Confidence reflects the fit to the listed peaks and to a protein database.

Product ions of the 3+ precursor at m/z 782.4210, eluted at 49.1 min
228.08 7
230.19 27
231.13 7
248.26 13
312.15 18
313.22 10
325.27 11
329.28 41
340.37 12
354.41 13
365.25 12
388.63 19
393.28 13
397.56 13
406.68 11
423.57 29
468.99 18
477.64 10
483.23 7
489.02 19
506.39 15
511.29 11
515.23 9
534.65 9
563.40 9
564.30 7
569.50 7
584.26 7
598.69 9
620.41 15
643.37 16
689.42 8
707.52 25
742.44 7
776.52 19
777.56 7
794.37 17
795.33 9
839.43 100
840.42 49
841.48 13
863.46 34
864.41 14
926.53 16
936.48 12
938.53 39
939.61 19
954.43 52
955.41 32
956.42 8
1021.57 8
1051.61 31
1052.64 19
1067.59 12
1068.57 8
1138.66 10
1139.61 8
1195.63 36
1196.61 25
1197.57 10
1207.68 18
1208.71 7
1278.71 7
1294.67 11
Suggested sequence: (+229.16)-YLGGSSC(+57.02)IAGVLVPVQGEPGR
Chance of being right: 99%
Modifications: a TMT 6/10/11-plex tag on the N-terminus and carbamidomethylation on C7; Error: -0.0 ppm; Bonds covered: 17 of 20; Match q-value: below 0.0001; Source protein: Epiplakin (Eppk1, Q8R0W0); Taxon: Mus musculus; Residues whose order the peaks leave open: G17-E18, P19-R21
Peaks accounted for:
  312.15 y3-NH3+
  329.28 y3+
  354.41 b5++
  365.25 a1+
  393.28 b1+
  506.39 b2+
  515.23 y5+
  563.40 b3+
  620.41 b4+
  643.37 y6+
  689.42 b5-H2O+
  707.52 b5+
  742.44 y7+
  794.37 b6+
  795.33 b6+ isotope
  839.43 y8+
  840.42 y8+ isotope
  863.46 y17++
  926.53 a7+
  936.48 b7-H2O+
  938.53 y9+
  939.61 y9+ isotope
  954.43 b7+
  955.41 b7+ isotope
  1051.61 y10+
  1052.64 y10+ isotope
  1067.59 b8+
  1068.57 b8+ isotope
  1138.66 b9+
  1139.61 b9+ isotope
  1195.63 b10+
  1196.61 b10+ isotope
  1207.68 y12+
  1208.71 y12+ isotope
  1278.71 y13+
  1294.67 b11+

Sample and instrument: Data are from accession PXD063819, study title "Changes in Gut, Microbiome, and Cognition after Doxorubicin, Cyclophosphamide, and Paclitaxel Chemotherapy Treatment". Sample organism: Mus musculus. The proteins had been digested by trypsin. Instrument | Orbitrap Eclipse. Low-resolution MS/MS; allow 0.5 m/z on fragment masses.